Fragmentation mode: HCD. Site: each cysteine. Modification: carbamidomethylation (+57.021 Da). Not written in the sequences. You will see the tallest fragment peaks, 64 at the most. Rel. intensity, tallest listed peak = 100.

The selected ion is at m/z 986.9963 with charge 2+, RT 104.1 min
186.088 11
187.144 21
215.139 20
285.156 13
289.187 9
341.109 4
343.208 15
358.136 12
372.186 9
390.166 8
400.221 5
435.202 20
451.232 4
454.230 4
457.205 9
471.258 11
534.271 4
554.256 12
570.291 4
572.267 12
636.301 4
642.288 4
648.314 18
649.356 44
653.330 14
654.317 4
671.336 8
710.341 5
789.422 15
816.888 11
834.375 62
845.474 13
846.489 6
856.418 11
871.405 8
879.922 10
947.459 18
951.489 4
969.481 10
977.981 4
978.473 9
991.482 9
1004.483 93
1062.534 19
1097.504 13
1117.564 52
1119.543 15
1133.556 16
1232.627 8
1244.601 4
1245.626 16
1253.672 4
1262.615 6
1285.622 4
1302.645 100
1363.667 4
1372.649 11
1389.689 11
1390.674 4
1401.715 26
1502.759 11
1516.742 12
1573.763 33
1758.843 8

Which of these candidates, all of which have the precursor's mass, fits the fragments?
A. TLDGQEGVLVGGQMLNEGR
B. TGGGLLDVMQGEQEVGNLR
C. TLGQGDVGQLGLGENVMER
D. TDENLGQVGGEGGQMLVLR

C fits best. Count the b and y ions that match: 3 for A, 0 for B, 19 for C and 0 for D.

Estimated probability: 0.99
Ions assigned: 186.088 (GQ internal) | 187.144 (a2) | 215.139 (b2) | 285.156 (VGQ internal) | 358.136 (GQGD internal) | 400.221 (b4) | 435.202 (y3) | 534.271 (y4) | 554.256 (b6-H2O) | 572.267 (b6) | 648.314 (y5) | 653.330 (b7-H2O) | 671.336 (b7) | 710.341 (b8-H2O) | 834.375 (y7) | 856.418 (b9) | 871.405 (y17-NH3²⁺) | 879.922 (y17²⁺) | 947.459 (y8) | 951.489 (b10-H2O) | 977.981 (parent-H2O²⁺) | 978.473 (parent-NH3²⁺) | 1004.483 (y9) | 1117.564 (y10) | 1245.626 (y11) | 1285.622 (y12-NH3) | 1302.645 (y12) | 1401.715 (y13) | 1516.742 (y14) | 1573.763 (y15) | 1758.843 (y17)